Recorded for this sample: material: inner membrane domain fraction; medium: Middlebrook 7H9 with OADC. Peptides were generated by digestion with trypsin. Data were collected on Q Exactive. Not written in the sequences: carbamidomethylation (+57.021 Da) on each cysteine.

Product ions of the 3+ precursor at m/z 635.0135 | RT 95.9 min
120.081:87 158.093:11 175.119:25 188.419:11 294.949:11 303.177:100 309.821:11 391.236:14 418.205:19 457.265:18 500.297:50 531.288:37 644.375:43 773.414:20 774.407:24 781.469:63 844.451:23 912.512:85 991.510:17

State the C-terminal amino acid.
It is arginine (R).

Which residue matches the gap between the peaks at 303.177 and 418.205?
Difference 115.028, in line with aspartate (D) (residue mass 115.027).

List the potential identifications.
RFPVPIAMFAELIDGAR (almost certain)

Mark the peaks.
imm. F (120.081); y1-NH3 (158.093); y1 (175.119); y3 (303.177); b7^2 (391.236); y4 (418.205); b4 (500.297); y5 (531.288); y6 (644.375); y7 (773.414); b7 (781.469); y8 (844.451); b8 (912.512); y9 (991.510)

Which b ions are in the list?
b4, b7 and b8.

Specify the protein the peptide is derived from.
Phytoene synthase (crtB, P9WHP3), residues 91 to 107.

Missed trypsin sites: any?
1 skipped, after R1.